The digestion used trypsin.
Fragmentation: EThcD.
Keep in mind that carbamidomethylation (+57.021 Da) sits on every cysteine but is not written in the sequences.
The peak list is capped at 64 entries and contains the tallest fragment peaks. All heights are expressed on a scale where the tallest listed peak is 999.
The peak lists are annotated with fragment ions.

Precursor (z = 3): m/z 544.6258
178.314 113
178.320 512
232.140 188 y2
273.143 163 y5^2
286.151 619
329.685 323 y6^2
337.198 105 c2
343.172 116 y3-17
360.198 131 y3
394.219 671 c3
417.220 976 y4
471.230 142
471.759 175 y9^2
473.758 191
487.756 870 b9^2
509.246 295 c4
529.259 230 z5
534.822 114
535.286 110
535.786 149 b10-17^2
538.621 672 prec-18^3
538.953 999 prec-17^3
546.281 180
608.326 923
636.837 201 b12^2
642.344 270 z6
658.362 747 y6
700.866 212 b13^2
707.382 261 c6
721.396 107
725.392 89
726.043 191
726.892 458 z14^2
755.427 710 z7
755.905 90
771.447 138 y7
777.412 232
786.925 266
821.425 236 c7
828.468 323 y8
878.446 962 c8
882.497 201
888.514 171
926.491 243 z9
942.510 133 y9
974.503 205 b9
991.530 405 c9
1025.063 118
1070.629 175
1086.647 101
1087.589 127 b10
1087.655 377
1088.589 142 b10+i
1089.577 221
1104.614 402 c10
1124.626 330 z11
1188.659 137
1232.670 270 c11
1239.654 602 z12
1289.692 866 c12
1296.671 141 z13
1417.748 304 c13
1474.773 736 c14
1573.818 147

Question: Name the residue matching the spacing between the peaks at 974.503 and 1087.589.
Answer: Peak-to-peak difference 113.086; matches leucine or isoleucine (L/I), residue mass 113.084.

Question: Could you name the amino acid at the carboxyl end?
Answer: Arginine, R.

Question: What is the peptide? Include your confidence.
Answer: YRGDVVNGLLQGQGR (confident, 99%)

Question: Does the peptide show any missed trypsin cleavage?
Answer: The number of missed sites is 1: after R2.